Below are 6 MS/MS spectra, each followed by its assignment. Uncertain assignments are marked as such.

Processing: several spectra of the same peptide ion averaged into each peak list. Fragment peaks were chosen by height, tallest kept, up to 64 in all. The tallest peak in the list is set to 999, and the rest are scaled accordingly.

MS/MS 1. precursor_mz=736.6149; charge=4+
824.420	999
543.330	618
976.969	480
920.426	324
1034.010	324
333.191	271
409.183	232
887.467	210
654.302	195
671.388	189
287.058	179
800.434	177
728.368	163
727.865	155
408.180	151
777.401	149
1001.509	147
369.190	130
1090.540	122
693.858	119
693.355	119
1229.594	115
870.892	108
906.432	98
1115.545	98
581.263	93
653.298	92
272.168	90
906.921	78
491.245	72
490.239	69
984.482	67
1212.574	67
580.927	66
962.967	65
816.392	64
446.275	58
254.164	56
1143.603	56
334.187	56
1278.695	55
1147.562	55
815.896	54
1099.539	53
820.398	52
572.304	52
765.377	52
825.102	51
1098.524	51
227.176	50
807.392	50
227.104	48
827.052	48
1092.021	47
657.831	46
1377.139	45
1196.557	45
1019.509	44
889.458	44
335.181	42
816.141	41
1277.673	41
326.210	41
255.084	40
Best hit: PDGSVIRFDGNAC(+57.02)VLLNNNSEQPIGTR
Confidence: fairly confident
Peak identities:
824.420	999 = none
543.330	618 = y5
976.969	480 = none
920.426	324 = none
1034.010	324 = none
333.191	271 = y3
409.183	232 = none
887.467	210 = y8
654.302	195 = none
671.388	189 = y6
287.058	179 = none
800.434	177 = y7
728.368	163 = none
727.865	155 = none
408.180	151 = none
777.401	149 = none
1001.509	147 = y9
369.190	130 = none
1090.540	122 = none
693.858	119 = none
693.355	119 = none
1229.594	115 = b12
870.892	108 = none
906.432	98 = none
1115.545	98 = y10
581.263	93 = none
653.298	92 = none
272.168	90 = y5++
906.921	78 = none
491.245	72 = none
490.239	69 = none
984.482	67 = y9-NH3
1212.574	67 = b12-NH3
580.927	66 = none
962.967	65 = none
816.392	64 = none
446.275	58 = y4
254.164	56 = none
1143.603	56 = none
334.187	56 = none
1278.695	55 = none
1147.562	55 = none
815.896	54 = none
1099.539	53 = y10-NH3 M+1
820.398	52 = none
572.304	52 = none
765.377	52 = none
825.102	51 = none
1098.524	51 = y10-NH3
227.176	50 = none
807.392	50 = none
227.104	48 = none
827.052	48 = none
1092.021	47 = none
657.831	46 = none
1377.139	45 = none
1196.557	45 = none
1019.509	44 = none
889.458	44 = none
335.181	42 = none
816.141	41 = none
1277.673	41 = none
326.210	41 = none
255.084	40 = none

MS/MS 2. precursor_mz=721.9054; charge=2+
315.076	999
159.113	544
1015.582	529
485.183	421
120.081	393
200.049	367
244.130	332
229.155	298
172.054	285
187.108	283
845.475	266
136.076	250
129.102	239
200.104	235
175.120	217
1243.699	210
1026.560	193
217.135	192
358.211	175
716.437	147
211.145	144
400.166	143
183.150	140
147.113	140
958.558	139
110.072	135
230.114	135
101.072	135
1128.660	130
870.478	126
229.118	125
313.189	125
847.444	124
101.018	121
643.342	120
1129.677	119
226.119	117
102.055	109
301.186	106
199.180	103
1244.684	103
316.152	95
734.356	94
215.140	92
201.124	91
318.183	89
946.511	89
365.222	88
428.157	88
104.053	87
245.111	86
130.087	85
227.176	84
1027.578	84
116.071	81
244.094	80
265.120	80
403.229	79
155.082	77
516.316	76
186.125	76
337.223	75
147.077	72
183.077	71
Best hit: AQLALVLGDNMAVK
Confidence: fairly confident
Peak identities:
315.076	999 = none
159.113	544 = none
1015.582	529 = none
485.183	421 = none
120.081	393 = none
200.049	367 = none
244.130	332 = none
229.155	298 = y2-NH3
172.054	285 = none
187.108	283 = none
845.475	266 = none
136.076	250 = none
129.102	239 = y1-H2O
200.104	235 = b2
175.120	217 = none
1243.699	210 = y12
1026.560	193 = none
217.135	192 = none
358.211	175 = none
716.437	147 = none
211.145	144 = none
400.166	143 = none
183.150	140 = none
147.113	140 = y1
958.558	139 = none
110.072	135 = none
230.114	135 = none
101.072	135 = Q immonium
1128.660	130 = none
870.478	126 = none
229.118	125 = none
313.189	125 = b3
847.444	124 = y8
101.018	121 = none
643.342	120 = none
1129.677	119 = none
226.119	117 = none
102.055	109 = none
301.186	106 = none
199.180	103 = none
1244.684	103 = y12 M+1
316.152	95 = none
734.356	94 = y7
215.140	92 = none
201.124	91 = none
318.183	89 = none
946.511	89 = y9
365.222	88 = none
428.157	88 = none
104.053	87 = M immonium
245.111	86 = none
130.087	85 = y1-NH3
227.176	84 = none
1027.578	84 = none
116.071	81 = none
244.094	80 = none
265.120	80 = none
403.229	79 = none
155.082	77 = none
516.316	76 = none
186.125	76 = none
337.223	75 = none
147.077	72 = none
183.077	71 = b2-NH3

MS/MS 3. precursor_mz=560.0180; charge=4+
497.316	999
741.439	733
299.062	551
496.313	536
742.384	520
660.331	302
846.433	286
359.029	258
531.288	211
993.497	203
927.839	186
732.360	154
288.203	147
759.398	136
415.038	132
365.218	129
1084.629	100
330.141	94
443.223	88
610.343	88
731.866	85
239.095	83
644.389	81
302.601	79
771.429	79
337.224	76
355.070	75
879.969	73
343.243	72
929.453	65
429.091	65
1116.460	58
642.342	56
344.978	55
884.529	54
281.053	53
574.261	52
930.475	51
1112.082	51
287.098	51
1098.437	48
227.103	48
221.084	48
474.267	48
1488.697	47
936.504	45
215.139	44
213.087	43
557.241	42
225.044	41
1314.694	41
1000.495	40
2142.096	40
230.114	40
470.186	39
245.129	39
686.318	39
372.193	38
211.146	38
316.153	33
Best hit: TNNLM(+15.99)ADPNGSLFSVEGGEIR
Confidence: leaning
Other possibilities: TNNLMADP(+15.99)NGSLFSVEGGEIR (doubtful)
The site of the modification is ambiguous.
Peak identities for the first candidate:
497.316	999 = none
741.439	733 = none
299.062	551 = none
496.313	536 = none
742.384	520 = none
660.331	302 = y6
846.433	286 = y8
359.029	258 = none
531.288	211 = y5
993.497	203 = y9
927.839	186 = none
732.360	154 = none
288.203	147 = y2
759.398	136 = y7
415.038	132 = none
365.218	129 = none
1084.629	100 = none
330.141	94 = b3
443.223	88 = b4
610.343	88 = none
731.866	85 = none
239.095	83 = none
644.389	81 = none
302.601	79 = none
771.429	79 = none
337.224	76 = none
355.070	75 = none
879.969	73 = none
343.243	72 = none
929.453	65 = none
429.091	65 = none
1116.460	58 = none
642.342	56 = none
344.978	55 = none
884.529	54 = none
281.053	53 = none
574.261	52 = none
930.475	51 = none
1112.082	51 = none
287.098	51 = none
1098.437	48 = none
227.103	48 = none
221.084	48 = none
474.267	48 = y4
1488.697	47 = none
936.504	45 = none
215.139	44 = none
213.087	43 = none
557.241	42 = none
225.044	41 = none
1314.694	41 = none
1000.495	40 = none
2142.096	40 = none
230.114	40 = none
470.186	39 = none
245.129	39 = none
686.318	39 = none
372.193	38 = int(NGSL)
211.146	38 = none
316.153	33 = int(SVE)

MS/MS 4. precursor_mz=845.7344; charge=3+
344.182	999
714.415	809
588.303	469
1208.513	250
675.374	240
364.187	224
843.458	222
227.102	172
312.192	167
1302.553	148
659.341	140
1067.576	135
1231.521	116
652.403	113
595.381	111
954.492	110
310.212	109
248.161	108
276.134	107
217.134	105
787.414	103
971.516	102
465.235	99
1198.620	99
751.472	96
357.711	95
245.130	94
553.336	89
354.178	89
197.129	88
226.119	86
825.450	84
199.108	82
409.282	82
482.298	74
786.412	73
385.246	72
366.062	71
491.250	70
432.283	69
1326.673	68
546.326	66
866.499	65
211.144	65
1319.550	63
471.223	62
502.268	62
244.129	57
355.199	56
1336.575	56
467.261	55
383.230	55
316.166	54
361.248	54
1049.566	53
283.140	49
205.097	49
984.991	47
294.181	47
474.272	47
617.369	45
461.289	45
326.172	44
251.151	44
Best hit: DKPVIVVDGSGM(+15.99)QC(+119.00)QEPANALTK
Confidence: confident
Peak identities:
344.182	999 = none
714.415	809 = y7
588.303	469 = none
1208.513	250 = none
675.374	240 = none
364.187	224 = none
843.458	222 = y8
227.102	172 = b2-NH3
312.192	167 = none
1302.553	148 = none
659.341	140 = none
1067.576	135 = b11
1231.521	116 = none
652.403	113 = b6
595.381	111 = none
954.492	110 = y9-NH3
310.212	109 = int(PVI)
248.161	108 = y2
276.134	107 = none
217.134	105 = none
787.414	103 = none
971.516	102 = y9
465.235	99 = none
1198.620	99 = none
751.472	96 = b7
357.711	95 = y7++
245.130	94 = none
553.336	89 = b5
354.178	89 = int(PANA)
197.129	88 = none
226.119	86 = b2-H2O
825.450	84 = y8-H2O
199.108	82 = none
409.282	82 = int(PVIV)
482.298	74 = none
786.412	73 = none
385.246	72 = none
366.062	71 = none
491.250	70 = none
432.283	69 = y4
1326.673	68 = none
546.326	66 = y5
866.499	65 = b8
211.144	65 = none
1319.550	63 = none
471.223	62 = none
502.268	62 = none
244.129	57 = b2
355.199	56 = none
1336.575	56 = none
467.261	55 = int(PANAL)
383.230	55 = none
316.166	54 = none
361.248	54 = y3
1049.566	53 = b11-H2O
283.140	49 = int(PAN)
205.097	49 = none
984.991	47 = none
294.181	47 = none
474.272	47 = none
617.369	45 = none
461.289	45 = none
326.172	44 = none
251.151	44 = none

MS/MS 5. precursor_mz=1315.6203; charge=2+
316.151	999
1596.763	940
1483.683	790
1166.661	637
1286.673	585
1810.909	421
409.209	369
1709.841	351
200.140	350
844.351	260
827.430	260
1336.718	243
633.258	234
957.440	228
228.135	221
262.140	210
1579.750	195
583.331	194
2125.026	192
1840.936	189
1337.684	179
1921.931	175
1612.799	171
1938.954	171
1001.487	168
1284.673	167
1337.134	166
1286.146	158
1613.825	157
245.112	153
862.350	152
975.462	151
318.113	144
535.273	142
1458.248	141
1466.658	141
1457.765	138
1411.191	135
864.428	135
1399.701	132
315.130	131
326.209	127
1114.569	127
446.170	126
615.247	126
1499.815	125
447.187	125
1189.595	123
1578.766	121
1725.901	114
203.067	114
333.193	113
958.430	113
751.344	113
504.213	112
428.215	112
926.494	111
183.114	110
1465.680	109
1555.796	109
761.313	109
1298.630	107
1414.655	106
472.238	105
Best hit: SDLMGEQTILC(+57.02)GMLQAGSLLCFDK
Confidence: fairly confident
Peak identities:
316.151	999 = b3
1596.763	940 = none
1483.683	790 = none
1166.661	637 = none
1286.673	585 = none
1810.909	421 = none
409.209	369 = y3
1709.841	351 = none
200.140	350 = none
844.351	260 = b8-H2O
827.430	260 = none
1336.718	243 = none
633.258	234 = b6
957.440	228 = b9-H2O
228.135	221 = none
262.140	210 = y2
1579.750	195 = none
583.331	194 = none
2125.026	192 = none
1840.936	189 = none
1337.684	179 = none
1921.931	175 = none
1612.799	171 = none
1938.954	171 = none
1001.487	168 = none
1284.673	167 = none
1337.134	166 = none
1286.146	158 = none
1613.825	157 = none
245.112	153 = y2-NH3
862.350	152 = none
975.462	151 = none
318.113	144 = int(MGE)
535.273	142 = none
1458.248	141 = none
1466.658	141 = none
1457.765	138 = none
1411.191	135 = none
864.428	135 = y8-H2O
1399.701	132 = none
315.130	131 = int(GEQ)
326.209	127 = none
1114.569	127 = none
446.170	126 = int(MGEQ)
615.247	126 = b6-H2O
1499.815	125 = none
447.187	125 = b4
1189.595	123 = none
1578.766	121 = none
1725.901	114 = none
203.067	114 = b2
333.193	113 = none
958.430	113 = b9-NH3
751.344	113 = none
504.213	112 = b5
428.215	112 = none
926.494	111 = none
183.114	110 = none
1465.680	109 = none
1555.796	109 = none
761.313	109 = b7
1298.630	107 = none
1414.655	106 = none
472.238	105 = int(EQTI)

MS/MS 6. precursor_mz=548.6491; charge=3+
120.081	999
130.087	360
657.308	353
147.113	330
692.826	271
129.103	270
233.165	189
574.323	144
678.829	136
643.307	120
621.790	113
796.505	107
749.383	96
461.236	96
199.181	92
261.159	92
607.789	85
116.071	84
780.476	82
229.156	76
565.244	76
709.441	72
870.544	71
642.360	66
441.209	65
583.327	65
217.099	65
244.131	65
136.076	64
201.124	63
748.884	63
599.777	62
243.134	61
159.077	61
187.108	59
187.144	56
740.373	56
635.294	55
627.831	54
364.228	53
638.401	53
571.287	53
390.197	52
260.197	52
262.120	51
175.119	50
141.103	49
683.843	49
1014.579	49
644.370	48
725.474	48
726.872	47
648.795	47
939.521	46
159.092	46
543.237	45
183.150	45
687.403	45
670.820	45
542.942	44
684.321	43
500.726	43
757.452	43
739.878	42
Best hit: SGLLRDITTILANEK
Confidence: fairly confident
Peak identities:
120.081	999 = none
130.087	360 = y1-NH3
657.308	353 = none
147.113	330 = y1
692.826	271 = none
129.103	270 = y1-H2O
233.165	189 = none
574.323	144 = y5
678.829	136 = none
643.307	120 = none
621.790	113 = none
796.505	107 = none
749.383	96 = none
461.236	96 = y4
199.181	92 = none
261.159	92 = none
607.789	85 = none
116.071	84 = none
780.476	82 = none
229.156	76 = none
565.244	76 = none
709.441	72 = none
870.544	71 = none
642.360	66 = b6
441.209	65 = none
583.327	65 = none
217.099	65 = none
244.131	65 = none
136.076	64 = none
201.124	63 = none
748.884	63 = none
599.777	62 = none
243.134	61 = none
159.077	61 = none
187.108	59 = none
187.144	56 = none
740.373	56 = none
635.294	55 = none
627.831	54 = none
364.228	53 = none
638.401	53 = none
571.287	53 = none
390.197	52 = y3
260.197	52 = none
262.120	51 = none
175.119	50 = none
141.103	49 = none
683.843	49 = none
1014.579	49 = none
644.370	48 = none
725.474	48 = none
726.872	47 = none
648.795	47 = none
939.521	46 = b9-H2O
159.092	46 = none
543.237	45 = none
183.150	45 = none
687.403	45 = y6
670.820	45 = none
542.942	44 = none
684.321	43 = none
500.726	43 = none
757.452	43 = none
739.878	42 = none

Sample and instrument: Derived from Escherichia coli. Fragmentation technique: HCD.